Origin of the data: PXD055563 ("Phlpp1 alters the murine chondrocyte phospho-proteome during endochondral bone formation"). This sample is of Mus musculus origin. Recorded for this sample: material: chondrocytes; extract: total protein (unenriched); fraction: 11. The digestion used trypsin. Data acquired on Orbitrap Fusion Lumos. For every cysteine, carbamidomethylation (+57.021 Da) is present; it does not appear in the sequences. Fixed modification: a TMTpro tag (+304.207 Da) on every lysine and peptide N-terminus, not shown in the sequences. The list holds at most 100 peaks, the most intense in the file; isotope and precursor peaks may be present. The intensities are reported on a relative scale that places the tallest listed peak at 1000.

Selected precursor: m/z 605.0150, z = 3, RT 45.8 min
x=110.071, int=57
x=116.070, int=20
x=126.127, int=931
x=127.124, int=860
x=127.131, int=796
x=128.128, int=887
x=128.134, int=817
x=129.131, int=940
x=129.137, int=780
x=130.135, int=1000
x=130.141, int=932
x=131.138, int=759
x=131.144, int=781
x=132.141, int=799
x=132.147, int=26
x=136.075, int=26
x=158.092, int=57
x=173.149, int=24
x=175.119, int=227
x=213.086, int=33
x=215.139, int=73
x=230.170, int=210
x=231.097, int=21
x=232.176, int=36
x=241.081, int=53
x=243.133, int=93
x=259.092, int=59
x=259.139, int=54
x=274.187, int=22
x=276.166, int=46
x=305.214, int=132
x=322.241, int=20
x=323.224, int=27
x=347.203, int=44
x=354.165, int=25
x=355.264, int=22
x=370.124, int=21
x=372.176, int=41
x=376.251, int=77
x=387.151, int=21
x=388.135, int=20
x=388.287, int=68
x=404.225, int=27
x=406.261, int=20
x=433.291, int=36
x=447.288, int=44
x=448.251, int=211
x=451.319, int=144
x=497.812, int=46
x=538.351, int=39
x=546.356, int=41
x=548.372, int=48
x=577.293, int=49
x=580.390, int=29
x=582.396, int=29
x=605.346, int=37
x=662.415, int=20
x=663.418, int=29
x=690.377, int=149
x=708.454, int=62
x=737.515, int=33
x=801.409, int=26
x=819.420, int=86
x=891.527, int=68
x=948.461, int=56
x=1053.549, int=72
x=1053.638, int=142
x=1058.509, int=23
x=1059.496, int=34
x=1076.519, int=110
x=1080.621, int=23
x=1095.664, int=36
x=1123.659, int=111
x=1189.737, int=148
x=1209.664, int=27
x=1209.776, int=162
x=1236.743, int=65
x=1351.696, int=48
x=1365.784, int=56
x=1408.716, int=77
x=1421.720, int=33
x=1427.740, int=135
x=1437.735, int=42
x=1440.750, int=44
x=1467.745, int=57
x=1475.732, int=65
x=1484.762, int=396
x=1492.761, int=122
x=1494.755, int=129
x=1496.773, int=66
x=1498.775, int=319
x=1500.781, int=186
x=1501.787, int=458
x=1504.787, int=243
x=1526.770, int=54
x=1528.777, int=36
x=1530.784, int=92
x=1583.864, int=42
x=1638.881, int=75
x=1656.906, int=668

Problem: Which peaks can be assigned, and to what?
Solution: 130.135 is tag reporter, 129.131 is tag reporter, 130.141 is tag reporter, 126.127 is tag reporter, 128.128 is tag reporter, 127.124 is tag reporter, 128.134 is tag reporter, 132.141 is tag reporter, 127.131 is tag reporter, 131.144 is tag reporter, 129.137 is tag reporter, 131.138 is tag reporter, 175.119 is y1, 448.251 is y4, 690.377 is y6, 305.214 is intact tag, 1123.659 is b4, 1076.519 is y9, 819.420 is y7, 1236.743 is b5, 158.092 is y1-NH3, 1365.784 is b6, 948.461 is y8, 259.139 is y2-NH3, 577.293 is y5, 497.812 is b3^2, 276.166 is y2, 347.203 is y3, 372.176 is internal-EEL, 1095.664 is a4, 433.291 is b2^2, 1059.496 is y9-NH3, 737.515 is b1, 801.409 is y7-H2O, 132.147 is tag reporter, 354.165 is internal-EEL-H2O, 1058.509 is y9-H2O, 387.151 is internal-QEE

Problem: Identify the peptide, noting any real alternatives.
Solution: KQEELETATR
P(correct): 99%

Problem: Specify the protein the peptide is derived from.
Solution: Glycerol-3-phosphate dehydrogenase, mitochondrial (Gpd2, Q64521), residues 588 to 597.

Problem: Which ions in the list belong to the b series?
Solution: b1, b2, b3, b4, b5 and b6.

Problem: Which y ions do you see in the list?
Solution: y1, y2, y3, y4, y5, y6, y7, y8 and y9.